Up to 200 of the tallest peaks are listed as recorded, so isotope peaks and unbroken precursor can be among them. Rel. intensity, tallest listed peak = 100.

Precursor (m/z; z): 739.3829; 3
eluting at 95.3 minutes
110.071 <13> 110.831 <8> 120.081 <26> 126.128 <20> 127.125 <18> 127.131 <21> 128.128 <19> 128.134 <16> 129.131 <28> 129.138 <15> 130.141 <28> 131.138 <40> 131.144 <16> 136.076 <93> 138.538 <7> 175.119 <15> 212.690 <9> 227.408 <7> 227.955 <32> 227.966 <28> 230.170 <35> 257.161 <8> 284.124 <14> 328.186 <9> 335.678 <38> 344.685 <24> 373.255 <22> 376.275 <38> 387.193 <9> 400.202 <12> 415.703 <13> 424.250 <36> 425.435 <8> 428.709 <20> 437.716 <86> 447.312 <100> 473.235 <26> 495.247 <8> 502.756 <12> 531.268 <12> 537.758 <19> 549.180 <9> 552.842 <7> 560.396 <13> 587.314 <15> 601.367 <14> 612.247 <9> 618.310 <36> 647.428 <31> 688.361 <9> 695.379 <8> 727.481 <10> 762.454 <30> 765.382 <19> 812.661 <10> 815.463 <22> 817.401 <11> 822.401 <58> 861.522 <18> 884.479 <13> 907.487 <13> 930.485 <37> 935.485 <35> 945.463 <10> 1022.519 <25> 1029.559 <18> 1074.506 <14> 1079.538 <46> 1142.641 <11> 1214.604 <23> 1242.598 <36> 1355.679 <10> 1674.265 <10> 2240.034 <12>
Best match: (tmt)-GHYTEGAELVDS(fo)VLDVVR [0.90]
Theoretical neutral mass: 2215.1324 Da
Matched intensity: 51%
Backbone bonds with an ion: 13 of 17
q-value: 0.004
Measured neutral mass: 2215.127 Da
Residues the ladder does not order: G1-H2, S12-V13, L14-D15
Peaks accounted for:
110.071: imm H
126.128: tag reporter
127.125: tag reporter
127.131: tag reporter
128.128: tag reporter
128.134: tag reporter
129.131: tag reporter
129.138: tag reporter
130.141: tag reporter
131.138: tag reporter
131.144: tag reporter
136.076: imm Y
175.119: y1
230.170: tag ion
257.161: y2-NH3
328.186: int(LVD)
335.678: b4-H2O²⁺
344.685: b4²⁺
373.255: y3
400.202: b5-H2O²⁺
424.250: b2
428.709: b6-H2O²⁺
437.716: b6²⁺
473.235: b7²⁺
537.758: b8²⁺
587.314: b3
601.367: y5
688.361: b4
815.463: y7
817.401: b5
930.485: y8
945.463: b7
1029.559: y9
1074.506: b8
1142.641: y10

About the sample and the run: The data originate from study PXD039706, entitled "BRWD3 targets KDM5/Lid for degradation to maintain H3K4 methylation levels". The analysed material came from Drosophila melanogaster. Recorded for this sample: material: embryos; time: 18-24 h after egg laying; extract: anti-HA immunoprecipitation; mixed conditions: BRWD3-HA IP and Oregon-R control IP, 3 replicates each. enzyme=trypsin. How were the spectra acquired? On Orbitrap Fusion, using HCD.